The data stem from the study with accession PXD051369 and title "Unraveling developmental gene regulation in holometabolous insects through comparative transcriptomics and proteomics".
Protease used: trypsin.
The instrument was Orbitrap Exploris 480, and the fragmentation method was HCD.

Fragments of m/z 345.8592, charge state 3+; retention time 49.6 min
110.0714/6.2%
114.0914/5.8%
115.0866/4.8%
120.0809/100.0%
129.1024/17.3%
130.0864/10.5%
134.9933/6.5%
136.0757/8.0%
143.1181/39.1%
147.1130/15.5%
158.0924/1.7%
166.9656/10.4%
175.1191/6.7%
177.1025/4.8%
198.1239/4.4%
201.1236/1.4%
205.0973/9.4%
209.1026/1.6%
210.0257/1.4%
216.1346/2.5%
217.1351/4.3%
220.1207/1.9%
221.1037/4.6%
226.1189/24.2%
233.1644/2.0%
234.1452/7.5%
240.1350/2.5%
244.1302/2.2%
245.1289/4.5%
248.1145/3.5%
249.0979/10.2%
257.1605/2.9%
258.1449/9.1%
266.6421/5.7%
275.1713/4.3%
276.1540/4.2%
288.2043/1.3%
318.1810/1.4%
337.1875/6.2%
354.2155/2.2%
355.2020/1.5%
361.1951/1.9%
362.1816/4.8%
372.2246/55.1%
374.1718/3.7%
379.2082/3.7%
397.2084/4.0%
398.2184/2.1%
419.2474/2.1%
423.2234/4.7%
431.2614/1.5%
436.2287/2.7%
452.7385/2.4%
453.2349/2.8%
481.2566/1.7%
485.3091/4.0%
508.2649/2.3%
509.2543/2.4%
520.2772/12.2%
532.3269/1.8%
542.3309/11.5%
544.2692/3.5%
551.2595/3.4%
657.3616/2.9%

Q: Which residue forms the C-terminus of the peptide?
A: Lysine, i.e. K.

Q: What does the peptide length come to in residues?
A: Its length is 8 residues.

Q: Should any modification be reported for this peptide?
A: No, none.

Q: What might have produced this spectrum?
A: {"IQHLFYSK": "99%"}

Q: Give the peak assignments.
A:
110.0714,immonium H
120.0809,immonium F
129.1024,y1-H2O
130.0864,y1-NH3
136.0757,immonium Y
147.1130,y1
216.1346,y2-H2O
234.1452,y2
361.1951,b3-H2O
362.1816,b3-NH3
379.2082,b3
397.2084,y3
398.2184,HLF internal
436.2287,b7-H2O^2
452.7385,y7-H2O^2
453.2349,y7-NH3^2
657.3616,y5

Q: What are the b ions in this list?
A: b3.

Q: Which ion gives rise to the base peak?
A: The ion at m/z 120.0809 is immonium F, corresponding to the immonium ion of phenylalanine.